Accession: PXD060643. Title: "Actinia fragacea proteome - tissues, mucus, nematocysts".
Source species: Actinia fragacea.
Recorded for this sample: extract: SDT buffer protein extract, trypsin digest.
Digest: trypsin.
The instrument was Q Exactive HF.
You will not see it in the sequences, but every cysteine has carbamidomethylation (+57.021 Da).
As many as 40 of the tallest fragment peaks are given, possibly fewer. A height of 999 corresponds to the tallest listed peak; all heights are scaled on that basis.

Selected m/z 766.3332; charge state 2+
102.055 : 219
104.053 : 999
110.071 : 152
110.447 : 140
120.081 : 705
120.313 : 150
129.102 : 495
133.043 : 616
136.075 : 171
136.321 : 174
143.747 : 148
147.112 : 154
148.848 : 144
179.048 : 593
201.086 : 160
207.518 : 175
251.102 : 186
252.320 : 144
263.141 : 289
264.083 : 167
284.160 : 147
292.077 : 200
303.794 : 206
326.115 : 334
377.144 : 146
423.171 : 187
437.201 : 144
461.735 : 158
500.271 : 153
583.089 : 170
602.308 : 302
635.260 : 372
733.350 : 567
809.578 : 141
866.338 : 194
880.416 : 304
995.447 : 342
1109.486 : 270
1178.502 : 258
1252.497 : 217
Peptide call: KVTDSAMFDNCML
Certainty: 0.99
Precursor error: +0.1 ppm; Explained intensity: 53%; Backbone bonds with an ion: 6 of 12; Observed mass: 1530.652 Da; Termini: one end was not made by the enzyme; Residues the ladder does not order: K1-A6, M12-L13
Assignments:
m/z 263.141: y2+
m/z 423.171: y3+
m/z 602.308: b6+
m/z 733.350: b7+
m/z 880.416: b8+
m/z 995.447: b9+
m/z 1109.486: b10+
m/z 635.260: b11++
m/z 1252.497: b11-NH3+
m/z 264.083: int(CM-CO)
m/z 292.077: int(CM)
m/z 377.144: int(FDN)
m/z 104.053: imm. M
m/z 120.081: imm. F
m/z 133.043: imm. C(cam)